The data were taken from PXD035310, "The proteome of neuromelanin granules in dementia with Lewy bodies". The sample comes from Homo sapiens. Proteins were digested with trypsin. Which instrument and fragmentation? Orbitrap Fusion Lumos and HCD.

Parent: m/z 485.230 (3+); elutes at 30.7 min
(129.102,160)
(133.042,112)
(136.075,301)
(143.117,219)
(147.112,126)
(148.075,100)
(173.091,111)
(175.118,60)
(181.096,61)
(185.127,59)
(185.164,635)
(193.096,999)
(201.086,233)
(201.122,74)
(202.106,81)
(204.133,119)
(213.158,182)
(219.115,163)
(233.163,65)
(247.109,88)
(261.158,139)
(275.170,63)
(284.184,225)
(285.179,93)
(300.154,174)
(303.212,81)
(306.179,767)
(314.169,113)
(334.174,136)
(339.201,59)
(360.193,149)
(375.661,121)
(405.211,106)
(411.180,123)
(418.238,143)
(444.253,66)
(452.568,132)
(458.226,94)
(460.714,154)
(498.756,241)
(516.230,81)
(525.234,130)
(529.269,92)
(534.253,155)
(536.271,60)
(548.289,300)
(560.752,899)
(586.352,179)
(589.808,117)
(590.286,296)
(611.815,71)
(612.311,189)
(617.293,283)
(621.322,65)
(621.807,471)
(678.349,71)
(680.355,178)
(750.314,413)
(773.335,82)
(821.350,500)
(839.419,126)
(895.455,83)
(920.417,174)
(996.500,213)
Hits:
1. [Carbamidomethyl]-YLAEVAC[Carbamidomethyl]GDDRK | good, 85%
Formula: C60H96N18O22S
Theoretical neutral mass: 1452.6667 Da
Share of listed intensity explained: 56%
From protein: 14-3-3 protein theta (YWHAQ, P27348)
Protein positions: 128-139
Observed mass: 1452.668 Da
Residues the ladder does not order: G8-D9
Labelled peaks: 147.11 y1 +K, 303.21 y2 +R, 418.24 y3 +D, 590.29 y5 +GD, 750.31 y6 +C[Carbamidomethyl], 375.66 y6++, 821.35 y7 +A, 411.18 y7++, 920.42 y8 +V, 460.71 y8++, 525.23 y9++ +E, 560.75 y10++ +A, 617.29 y11++ +L, 334.17 b2 +[Carbamidomethyl]-YL, 405.21 b3 +A, 534.25 b4 +E, 129.10 y1-H2O, 516.23 y9-H2O++, 193.10 a1, 306.18 a2, 173.09 internal AE-CO, 185.13 internal LA, 201.09 internal AE, 300.15 internal AEV, 314.17 internal LAE, 133.04 imm(C(cam)), 136.08 imm(Y)